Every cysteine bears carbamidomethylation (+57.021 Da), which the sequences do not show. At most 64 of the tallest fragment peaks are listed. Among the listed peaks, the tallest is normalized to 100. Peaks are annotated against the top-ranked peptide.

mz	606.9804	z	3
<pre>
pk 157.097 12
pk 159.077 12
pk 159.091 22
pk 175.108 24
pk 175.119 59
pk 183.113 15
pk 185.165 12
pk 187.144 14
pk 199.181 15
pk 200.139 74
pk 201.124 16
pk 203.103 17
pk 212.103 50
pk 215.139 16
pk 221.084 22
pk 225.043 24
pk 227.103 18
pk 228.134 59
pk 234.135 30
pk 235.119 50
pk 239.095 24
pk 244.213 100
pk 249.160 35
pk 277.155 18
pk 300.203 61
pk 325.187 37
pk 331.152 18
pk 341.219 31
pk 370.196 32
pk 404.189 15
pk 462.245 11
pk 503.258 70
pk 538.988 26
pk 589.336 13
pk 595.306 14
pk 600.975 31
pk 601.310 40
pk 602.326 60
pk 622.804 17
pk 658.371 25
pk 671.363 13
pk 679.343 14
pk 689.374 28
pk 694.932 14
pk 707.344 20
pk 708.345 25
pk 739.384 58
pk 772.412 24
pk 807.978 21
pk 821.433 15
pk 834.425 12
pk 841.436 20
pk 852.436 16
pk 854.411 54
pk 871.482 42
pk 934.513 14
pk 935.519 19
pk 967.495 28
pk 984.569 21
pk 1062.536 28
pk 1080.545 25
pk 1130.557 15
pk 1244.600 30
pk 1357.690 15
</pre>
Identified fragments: 175.119: y1 +R, 404.189: y3 +ND, 503.258: y4 +V, 602.326: y5 +V, 739.384: y6 +H, 370.196: y6 2+, 854.411: y7 +D, 967.495: y8 +L, 1130.557: y9 +Y, 1244.600: y10 +N, 622.804: y10 2+, 1357.690: y11 +I, 679.343: y11 2+, 841.436: y14 2+ +PNI, 235.119: b2 +HP, 462.245: b4 +NI, 689.374: b6 +IN, 852.436: b7 +Y, 1080.545: b9 +LD, 331.152: b3-H2O, 671.363: b6-H2O, 834.425: b7-H2O, 1062.536: b9-H2O, 600.975: p-H2O 3+, 601.310: p-NH3 3+, 200.139: internal NI-CO, 212.103: internal PN, 228.134: internal NI, 249.160: internal YL-CO, 277.155: internal YL, 325.187: internal PNI, 341.219: internal NII
Match: HPNIINYLDHVVNDR, probability 99%
Modified residues: none | Molecular formula: C80H123N25O24 | Calculated mass: 1817.9173 Da | Precursor mass error: +1.1 ppm | Backbone bonds with an ion: 12 of 14 | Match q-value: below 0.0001 | Measured neutral mass: 1817.919 Da | Residues whose order the peaks leave open: N3-I4, N13-D14

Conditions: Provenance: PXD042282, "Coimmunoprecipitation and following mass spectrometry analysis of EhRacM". The specimen is from Entamoeba histolytica HM-1:IMSS. DSP crosslinking, anti-HA agarose immunoprecipitation, HA-peptide elution; SP3 cleanup, reduction/alkylation, on-bead trypsin digestion; nanoLC C18 reverse-phase, Orbitrap Fusion Lumos DDA with HCD; Mascot/Scaffold search. Experimental condition: strain: HM-1:IMSS; material: trophozoites; genotype: empty vector (pEhEx-HA mock); treatment: DSP crosslinking; medium: BIS medium; extract: anti-HA co-immunoprecipitation eluate. The digestion used trypsin. What were the spectra measured on? Orbitrap Fusion Lumos.